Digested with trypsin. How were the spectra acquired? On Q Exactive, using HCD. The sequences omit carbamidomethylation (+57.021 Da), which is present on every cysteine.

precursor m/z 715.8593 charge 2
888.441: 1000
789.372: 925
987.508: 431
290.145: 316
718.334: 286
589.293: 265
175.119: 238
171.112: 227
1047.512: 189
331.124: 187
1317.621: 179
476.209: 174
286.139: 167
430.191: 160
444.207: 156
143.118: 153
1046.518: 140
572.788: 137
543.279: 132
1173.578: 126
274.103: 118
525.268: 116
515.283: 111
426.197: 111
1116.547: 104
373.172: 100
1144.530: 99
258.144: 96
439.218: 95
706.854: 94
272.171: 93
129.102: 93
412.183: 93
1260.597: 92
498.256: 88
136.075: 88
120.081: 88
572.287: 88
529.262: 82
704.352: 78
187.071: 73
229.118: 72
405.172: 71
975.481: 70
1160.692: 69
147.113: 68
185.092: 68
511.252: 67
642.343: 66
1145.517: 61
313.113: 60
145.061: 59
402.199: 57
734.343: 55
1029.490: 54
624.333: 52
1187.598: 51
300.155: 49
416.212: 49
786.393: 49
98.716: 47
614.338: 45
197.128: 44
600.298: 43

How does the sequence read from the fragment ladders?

The precursor's neutral mass is 1429.704 Da, given m/z 715.8593 and charge 2+.

y ladder (C-terminus first), start = water + proton (19.018):
y1 175.119: +156.101 = R
y2 290.145: +115.026 = D
y3 405.172: +115.027 = D
y4 476.209: +71.037 = A
y5 589.293: +113.084 = L/I
y6 718.334: +129.041 = E
y7 789.372: +71.038 = A
y8 888.441: +99.069 = V
y9 987.508: +99.067 = V
y10 1116.547: +129.039 = E
y11 1173.578: +57.031 = G
y12 1260.597: +87.019 = S
y13 1317.621: +57.024 = G
Spacing between the final y ion and MH+: 113.09 = L/I

b series (read from the N-terminus; start 1.007, a proton):
b2 171.112: +170.105 = possibly A + V, or G + L/I
b3 258.144: +87.032 = S
b? 444.207: +186.063 = possibly W, or A + D, or E + G
b? 543.279: +99.072 = V
b? 642.343: +99.064 = V

So the match is IGSGEVVAELADDR, and its mass works out to 1429.705 Da. The steps do not tell L from I, so the letters chosen there are not shown by the ladders.

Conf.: 0.99
Explained peaks:
* 143.118 = a(2)
* 145.061 = int. GS
* 171.112 = b(2)
* 175.119 = y(1)
* 187.071 = int. GE
* 229.118 = int. EV
* 258.144 = b(3)
* 274.103 = int. SGE
* 286.139 = int. GEV
* 290.145 = y(2)
* 300.155 = int. VAE
* 331.124 = int. GSGE
* 373.172 = int. SGEV
* 405.172 = y(3)
* 416.212 = a(5)
* 426.197 = b(5)-H2O
* 444.207 = b(5)
* 476.209 = y(4)
* 515.283 = a(6)
* 525.268 = b(6)-H2O
* 543.279 = b(6)
* 589.293 = y(5)
* 624.333 = b(7)-H2O
* 642.343 = b(7)
* 706.854 = prec-H2O 2+
* 718.334 = y(6)
* 789.372 = y(7)
* 888.441 = y(8)
* 987.508 = y(9)
* 1116.547 = y(10)
* 1173.578 = y(11)
* 1260.597 = y(12)
* 1317.621 = y(13)